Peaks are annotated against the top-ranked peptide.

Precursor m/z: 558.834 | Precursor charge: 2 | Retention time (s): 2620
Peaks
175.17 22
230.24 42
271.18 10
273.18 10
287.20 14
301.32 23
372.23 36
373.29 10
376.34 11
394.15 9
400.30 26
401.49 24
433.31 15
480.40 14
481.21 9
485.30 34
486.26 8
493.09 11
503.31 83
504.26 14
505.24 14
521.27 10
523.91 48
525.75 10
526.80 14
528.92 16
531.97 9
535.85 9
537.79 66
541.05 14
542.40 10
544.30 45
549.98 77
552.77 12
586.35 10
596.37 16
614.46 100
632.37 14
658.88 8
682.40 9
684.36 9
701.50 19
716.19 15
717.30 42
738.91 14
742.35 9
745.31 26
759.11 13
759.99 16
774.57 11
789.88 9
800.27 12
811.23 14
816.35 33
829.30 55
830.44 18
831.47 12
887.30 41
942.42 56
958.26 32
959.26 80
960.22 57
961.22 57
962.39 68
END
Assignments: 175.17 y1 +R, 503.31 y4 +SQL, 632.37 y5 +E, 745.31 y6 +L, 816.35 y7 +A, 301.32 b1 +[TMT6plex]-A, 372.23 b2 +A, 485.30 b3 +L, 614.46 b4 +E, 701.50 b5 +S, 829.30 b6 +Q, 942.42 b7 +L, 271.18 y2-NH3, 596.37 b4-H2O, 273.18 a1, 549.98 precursor-H2O 2+, 373.29 b2 iso1, 486.26 b3 iso1, 504.26 y4 iso1, 830.44 b6 iso1
Rank 1: [TMT6plex]-AALESQLR
Estimated probability: 0.99
Alternatives: -
Calculated mass: 1115.6502 Da | Intensity explained: 40% | Cleavages seen: 7 of 7 | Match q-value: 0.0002 | Species: Homo sapiens | Order not fixed by the main ion series: none

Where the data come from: The sample derives from Homo sapiens. Recorded for this sample: run type: fraction series; material: hiPSC-derived pancreatic endocrine cells and adult pancreatic islets (mixed in TMT pool); extract: basic pH reversed-phase peptide fraction. The enzyme used for digestion was trypsin. The instrument was Orbitrap Fusion, and the fragmentation method was CID. MS2 resolution: low (0.5 m/z tolerance).